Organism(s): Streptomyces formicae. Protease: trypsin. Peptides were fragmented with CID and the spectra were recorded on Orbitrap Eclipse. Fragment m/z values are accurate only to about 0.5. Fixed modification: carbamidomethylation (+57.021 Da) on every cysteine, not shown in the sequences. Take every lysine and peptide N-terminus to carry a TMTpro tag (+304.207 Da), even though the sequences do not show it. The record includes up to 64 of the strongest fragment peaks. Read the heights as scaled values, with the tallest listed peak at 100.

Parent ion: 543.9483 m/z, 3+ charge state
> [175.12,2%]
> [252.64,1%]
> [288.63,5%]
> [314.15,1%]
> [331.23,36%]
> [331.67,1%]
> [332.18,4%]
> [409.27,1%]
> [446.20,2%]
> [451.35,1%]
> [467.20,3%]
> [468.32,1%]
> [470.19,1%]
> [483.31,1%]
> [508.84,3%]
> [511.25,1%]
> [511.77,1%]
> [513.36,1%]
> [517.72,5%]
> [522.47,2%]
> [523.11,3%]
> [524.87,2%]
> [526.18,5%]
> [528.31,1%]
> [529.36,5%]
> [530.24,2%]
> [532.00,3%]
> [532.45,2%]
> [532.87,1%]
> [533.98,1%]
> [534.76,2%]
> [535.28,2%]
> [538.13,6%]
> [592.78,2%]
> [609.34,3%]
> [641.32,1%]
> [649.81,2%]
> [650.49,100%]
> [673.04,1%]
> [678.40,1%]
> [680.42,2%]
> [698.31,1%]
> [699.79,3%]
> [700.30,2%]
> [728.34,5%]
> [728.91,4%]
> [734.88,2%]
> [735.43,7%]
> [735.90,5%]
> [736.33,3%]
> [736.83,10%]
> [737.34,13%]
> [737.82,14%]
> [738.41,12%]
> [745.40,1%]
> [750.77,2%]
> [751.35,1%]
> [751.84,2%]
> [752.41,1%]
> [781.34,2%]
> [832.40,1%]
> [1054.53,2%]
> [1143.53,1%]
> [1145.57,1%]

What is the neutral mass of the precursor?
In daltons, 1628.823, from (m/z − 1.00728) × 3.

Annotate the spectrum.
m/z 175.12: y1
m/z 331.23: y3
m/z 609.34: y5
m/z 680.42: y6
m/z 781.34: y7
m/z 1054.53: y9
m/z 288.63: b2^2
m/z 650.49: b8^2
m/z 699.79: b9^2
m/z 728.34: b10^2
m/z 538.13: precursor-H2O^3

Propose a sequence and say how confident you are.
RDWSTAYDVGR (very strong)